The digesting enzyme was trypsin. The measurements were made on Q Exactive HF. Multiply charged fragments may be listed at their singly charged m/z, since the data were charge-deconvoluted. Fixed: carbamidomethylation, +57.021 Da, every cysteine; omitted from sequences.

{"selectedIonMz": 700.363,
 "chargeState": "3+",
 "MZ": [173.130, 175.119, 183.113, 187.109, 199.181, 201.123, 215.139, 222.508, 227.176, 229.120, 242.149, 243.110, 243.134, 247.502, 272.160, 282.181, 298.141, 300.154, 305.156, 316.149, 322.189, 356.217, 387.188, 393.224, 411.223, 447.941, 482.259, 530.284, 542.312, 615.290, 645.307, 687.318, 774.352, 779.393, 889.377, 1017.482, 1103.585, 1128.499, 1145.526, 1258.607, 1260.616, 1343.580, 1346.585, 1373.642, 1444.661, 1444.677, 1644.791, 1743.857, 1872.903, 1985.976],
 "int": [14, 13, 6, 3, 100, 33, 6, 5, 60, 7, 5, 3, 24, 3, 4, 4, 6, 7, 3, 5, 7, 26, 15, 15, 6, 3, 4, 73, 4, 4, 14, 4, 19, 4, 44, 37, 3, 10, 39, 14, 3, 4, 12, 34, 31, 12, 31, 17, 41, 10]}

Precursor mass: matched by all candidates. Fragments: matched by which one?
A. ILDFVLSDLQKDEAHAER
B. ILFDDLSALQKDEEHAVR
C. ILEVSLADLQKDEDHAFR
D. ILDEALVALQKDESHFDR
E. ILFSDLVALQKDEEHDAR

(C)
Ion matches (b and y): 4 for A, 4 for B, 21 for C, 5 for D and 4 for E.

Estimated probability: 99%
Identified fragments:
ion	m/z
int SL-CO	173.13
y1	175.12
int SL-H2O	183.11
int VS	187.11
a2	199.18
int SL	201.12
int LE-CO	215.14
b2	227.18
int EV	229.12
int LQ	242.15
int LE	243.13
int SLA	272.16
int EVS-H2O	298.14
int LAD	300.15
y2-NH3	305.16
int EVS	316.15
y2	322.19
b3	356.22
int SLAD	387.19
y3	393.22
y4	530.28
b5	542.31
y5	645.31
y11²⁺	687.32
y6	774.35
y13²⁺	779.39
y7	889.38
y8	1017.48
y9-NH3	1128.50
y9	1145.53
y10	1258.61
y11	1373.64
y12	1444.68
y14	1644.79
y15	1743.86
y16	1872.90
y17	1985.98